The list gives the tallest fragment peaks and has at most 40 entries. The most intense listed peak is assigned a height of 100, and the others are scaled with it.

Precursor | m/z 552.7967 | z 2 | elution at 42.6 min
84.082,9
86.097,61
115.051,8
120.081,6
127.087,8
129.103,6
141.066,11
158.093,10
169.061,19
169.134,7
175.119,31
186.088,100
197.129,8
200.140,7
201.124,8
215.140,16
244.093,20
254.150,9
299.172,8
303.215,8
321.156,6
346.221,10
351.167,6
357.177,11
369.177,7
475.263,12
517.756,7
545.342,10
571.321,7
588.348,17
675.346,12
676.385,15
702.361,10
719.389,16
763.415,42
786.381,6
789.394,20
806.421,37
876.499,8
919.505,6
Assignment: ANISMIEK[+43.0058]R (confidence 90%)
Mods: carbamylation on K8; Formula: C45H81N15O15S; Error: +2.8 ppm; Intensity explained: 61%; Source protein: Putative transcriptional regulatory protein MMP0086 (MMP0086, Q6M132); Residues: 34-42; Taxon: Methanococcus maripaludis; Measured neutral mass: 1103.579 Da; Order not fixed by the main ion series: A1-N2
Fragment annotation:
* 86.097 = immonium L/I
* 158.093 = a2
* 169.061 = b2-NH3
* 175.119 = y1
* 186.088 = b2
* 201.124 = int(IS)
* 299.172 = b3
* 346.221 = y2
* 369.177 = b4-NH3
* 475.263 = y3
* 571.321 = y4-NH3
* 588.348 = y4
* 702.361 = y5-NH3
* 719.389 = y5
* 789.394 = y6-NH3
* 806.421 = y6
* 919.505 = y7

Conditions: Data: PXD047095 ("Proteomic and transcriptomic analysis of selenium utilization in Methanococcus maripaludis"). organism=Methanococcus maripaludis. The protein sample was treated with trypsin for digestion. Note that the data were acquired on Q Exactive with HCD fragmentation.